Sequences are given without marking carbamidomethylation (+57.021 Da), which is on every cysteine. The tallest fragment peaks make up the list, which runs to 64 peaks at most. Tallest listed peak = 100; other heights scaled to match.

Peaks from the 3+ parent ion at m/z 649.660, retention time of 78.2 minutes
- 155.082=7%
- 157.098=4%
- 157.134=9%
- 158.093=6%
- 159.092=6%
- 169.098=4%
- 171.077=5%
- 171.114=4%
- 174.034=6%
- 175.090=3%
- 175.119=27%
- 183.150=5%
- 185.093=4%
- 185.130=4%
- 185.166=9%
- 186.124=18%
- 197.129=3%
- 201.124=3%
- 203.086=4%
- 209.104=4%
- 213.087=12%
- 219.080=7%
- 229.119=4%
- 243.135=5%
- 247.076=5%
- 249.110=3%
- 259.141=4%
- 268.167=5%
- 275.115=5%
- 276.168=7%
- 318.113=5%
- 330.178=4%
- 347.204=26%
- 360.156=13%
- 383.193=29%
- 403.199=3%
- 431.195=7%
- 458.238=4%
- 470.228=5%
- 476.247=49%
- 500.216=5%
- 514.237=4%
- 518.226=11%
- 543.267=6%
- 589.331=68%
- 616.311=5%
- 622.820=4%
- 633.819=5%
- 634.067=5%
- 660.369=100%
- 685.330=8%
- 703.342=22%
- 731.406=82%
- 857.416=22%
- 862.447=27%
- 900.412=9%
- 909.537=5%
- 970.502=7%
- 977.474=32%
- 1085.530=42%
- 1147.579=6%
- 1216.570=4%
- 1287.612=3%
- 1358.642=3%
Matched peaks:
mz,ion
155.082,int. PG
157.098,int. SP-CO
157.134,int. AI-CO
158.093,y_1-NH3
169.098,b_2-NH3
171.114,int. GL
175.090,int. MA-CO
175.119,y_1
185.093,int. SP
185.130,int. AI
186.124,b_2
201.124,int. LD-CO
203.086,int. MA
213.087,int. PD
219.080,int. DM-CO
229.119,int. LD
243.135,int. IE
247.076,int. DM
259.141,y_2-NH3
268.167,int. PGL
276.168,y_2
318.113,int. DMA
330.178,y_3-NH3
347.204,y_3
360.156,int. PDF
383.193,int. PGLD
403.199,int. FASP
431.195,int. PDFA
458.238,y_4-H2O
476.247,y_4
514.237,int. PGLDM
518.226,int. PDFAS
543.267,b_11++
589.331,y_5
616.311,b_6
622.820,y_12++
660.369,y_6
685.330,b_7-H2O
703.342,b_7
731.406,y_7
857.416,b_9
862.447,y_8
970.502,b_10
977.474,y_9
1085.530,b_11
1147.579,y_11
1216.570,b_12
1287.612,b_13
1358.642,b_14
Matches: {"GKPDFASPGLDMAAIEATR": "99%"}
Mods: none
Theoretical neutral mass: 1945.9568 Da
Order not shown by the fragments: G1-K2, P3-A6

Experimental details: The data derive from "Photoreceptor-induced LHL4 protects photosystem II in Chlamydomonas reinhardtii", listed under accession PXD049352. Sample species: Chlamydomonas reinhardtii. Protein digestion was performed with trypsin. Data were collected on Orbitrap Exploris 480.